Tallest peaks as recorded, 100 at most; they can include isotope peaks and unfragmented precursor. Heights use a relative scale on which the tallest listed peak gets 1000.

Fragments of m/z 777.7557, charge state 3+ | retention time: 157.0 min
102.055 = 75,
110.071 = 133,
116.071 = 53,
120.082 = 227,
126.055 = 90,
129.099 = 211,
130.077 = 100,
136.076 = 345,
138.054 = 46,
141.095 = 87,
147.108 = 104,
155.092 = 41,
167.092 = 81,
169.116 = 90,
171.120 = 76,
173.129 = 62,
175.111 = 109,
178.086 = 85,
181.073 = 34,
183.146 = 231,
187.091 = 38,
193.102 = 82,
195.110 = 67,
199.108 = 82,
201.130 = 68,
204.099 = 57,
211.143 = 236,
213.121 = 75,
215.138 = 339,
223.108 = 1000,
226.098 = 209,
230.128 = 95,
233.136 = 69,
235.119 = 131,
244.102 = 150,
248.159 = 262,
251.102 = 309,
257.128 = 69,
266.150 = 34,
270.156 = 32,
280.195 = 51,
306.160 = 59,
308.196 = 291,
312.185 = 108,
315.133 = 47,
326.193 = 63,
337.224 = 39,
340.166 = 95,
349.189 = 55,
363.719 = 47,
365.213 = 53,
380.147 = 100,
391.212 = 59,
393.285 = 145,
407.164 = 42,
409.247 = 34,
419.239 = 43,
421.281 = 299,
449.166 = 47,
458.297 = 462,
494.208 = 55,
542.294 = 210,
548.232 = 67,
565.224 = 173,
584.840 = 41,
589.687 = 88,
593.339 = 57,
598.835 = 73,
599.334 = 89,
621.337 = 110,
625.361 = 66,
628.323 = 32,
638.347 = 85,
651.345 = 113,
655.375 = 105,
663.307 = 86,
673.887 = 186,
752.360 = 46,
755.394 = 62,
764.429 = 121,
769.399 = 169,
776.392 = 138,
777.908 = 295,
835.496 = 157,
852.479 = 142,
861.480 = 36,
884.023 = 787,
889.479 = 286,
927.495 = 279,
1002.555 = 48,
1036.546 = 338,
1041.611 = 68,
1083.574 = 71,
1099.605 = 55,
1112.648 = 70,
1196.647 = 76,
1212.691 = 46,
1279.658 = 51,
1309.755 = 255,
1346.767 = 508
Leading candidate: SYENAPPLIPHAIEDLLPITK
Probability correct: 99%
Other candidates: none
Formula: C108H171N25O32 | Precursor error: -3.0 ppm | Bonds covered: 10 of 20 | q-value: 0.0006 | Measured neutral mass: 2330.245 Da
Marked peaks: 248.159 -> y2; 458.297 -> y4; 1041.611 -> y9; 1112.648 -> y10; 625.361 -> y11 2+; 1346.767 -> y12; 673.887 -> y12 2+; 835.496 -> y15 2+; 884.023 -> y16 2+; 251.102 -> b2; 380.147 -> b3; 565.224 -> b5; 116.071 -> y2-NH3 2+; 223.108 -> a2; 266.150 -> int. APP; 308.196 -> int. PPL; 419.239 -> int. IPHA; 421.281 -> int. PPLI; 663.307 -> int. PHAIED; 102.055 -> imm E; 110.071 -> imm H; 136.076 -> imm Y

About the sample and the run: Species: Campylobacter jejuni subsp. jejuni 81116. The sample: strain: 81116; genome: CP000814; material: cells; extract: periplasmic proteins (osmotic shock, TCA precipitation); medium: BHI with 5% fetal bovine serum; time: 16-18 h; setting: microaerobic, 37 °C. Enzymatic digestion was performed using trypsin. The instrument in this experiment was Q Exactive.